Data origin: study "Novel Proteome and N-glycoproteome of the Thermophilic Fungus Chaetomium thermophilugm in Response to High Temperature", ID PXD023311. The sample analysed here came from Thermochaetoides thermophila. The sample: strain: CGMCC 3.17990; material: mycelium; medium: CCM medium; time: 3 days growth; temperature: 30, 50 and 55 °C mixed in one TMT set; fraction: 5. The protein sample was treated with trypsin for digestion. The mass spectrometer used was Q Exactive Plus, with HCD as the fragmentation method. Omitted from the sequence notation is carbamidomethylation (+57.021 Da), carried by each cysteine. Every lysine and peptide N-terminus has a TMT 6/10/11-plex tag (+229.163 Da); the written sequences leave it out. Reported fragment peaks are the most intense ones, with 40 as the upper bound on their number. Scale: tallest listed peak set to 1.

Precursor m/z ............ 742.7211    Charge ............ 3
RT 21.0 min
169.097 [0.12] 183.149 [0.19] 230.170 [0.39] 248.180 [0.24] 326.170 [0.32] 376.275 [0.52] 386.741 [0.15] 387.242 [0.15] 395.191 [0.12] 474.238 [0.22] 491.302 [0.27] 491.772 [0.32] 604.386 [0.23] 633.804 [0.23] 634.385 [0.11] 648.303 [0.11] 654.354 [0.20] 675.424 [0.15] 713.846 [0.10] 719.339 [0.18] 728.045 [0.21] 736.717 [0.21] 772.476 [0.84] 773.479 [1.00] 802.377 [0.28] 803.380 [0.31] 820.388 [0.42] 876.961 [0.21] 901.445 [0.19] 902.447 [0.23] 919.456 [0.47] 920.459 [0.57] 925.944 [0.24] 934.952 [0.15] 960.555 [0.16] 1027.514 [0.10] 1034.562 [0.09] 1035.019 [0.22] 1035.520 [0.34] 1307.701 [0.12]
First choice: EDSSATVPIDSTPALDK with a sodium ion in place of a proton (+21.982 Da) (unlocalised)
Probability correct: 0.90
Protein's organism: Chaetomium thermophilum | Observed mass: 2225.141 Da
Fragment annotation: 169.097 [int. PA], 230.170 [intact tag], 376.275 [y1], 386.741 [y5²⁺], 387.242 [y5²⁺ M+1], 474.238 [b2], 491.302 [y2], 604.386 [y3], 648.303 [b4], 654.354 [y10²⁺], 675.424 [y4], 719.339 [b5], 736.717 [precursor-H2O³⁺], 772.476 [y5], 802.377 [b6-H2O], 820.388 [b6], 876.961 [y15²⁺], 901.445 [b7-H2O], 919.456 [b7], 960.555 [y7], 1307.701 [y10]